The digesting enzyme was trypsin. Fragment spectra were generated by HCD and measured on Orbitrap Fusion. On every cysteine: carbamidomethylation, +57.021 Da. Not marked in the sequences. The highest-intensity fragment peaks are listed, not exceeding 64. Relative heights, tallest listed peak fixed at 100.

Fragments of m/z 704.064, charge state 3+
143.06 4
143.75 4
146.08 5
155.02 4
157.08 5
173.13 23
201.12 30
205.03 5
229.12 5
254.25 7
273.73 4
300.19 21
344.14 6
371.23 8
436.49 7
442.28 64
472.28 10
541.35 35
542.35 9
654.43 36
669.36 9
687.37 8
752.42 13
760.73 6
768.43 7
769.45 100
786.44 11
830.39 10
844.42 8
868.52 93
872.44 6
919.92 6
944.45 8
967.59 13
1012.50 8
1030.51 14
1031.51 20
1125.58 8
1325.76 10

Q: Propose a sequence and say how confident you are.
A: SLVATSQVEDLVVN(+0.98)LVPLGR 99%

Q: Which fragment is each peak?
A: 173.13 -> a2 | 201.12 -> b2 | 229.12 -> int(VE) | 300.19 -> b3 | 344.14 -> int(VED) | 371.23 -> b4 | 442.28 -> y4 | 472.28 -> b5 | 541.35 -> y5 | 654.43 -> y6 | 669.36 -> b7-H2O | 687.37 -> b7 | 752.42 -> y7-NH3 | 768.43 -> b8-H2O | 769.45 -> y7 | 786.44 -> b8 | 868.52 -> y8 | 967.59 -> y9 | 1012.50 -> b10-H2O | 1030.51 -> b10 | 1125.58 -> b11-H2O

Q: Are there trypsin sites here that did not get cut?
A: It has none.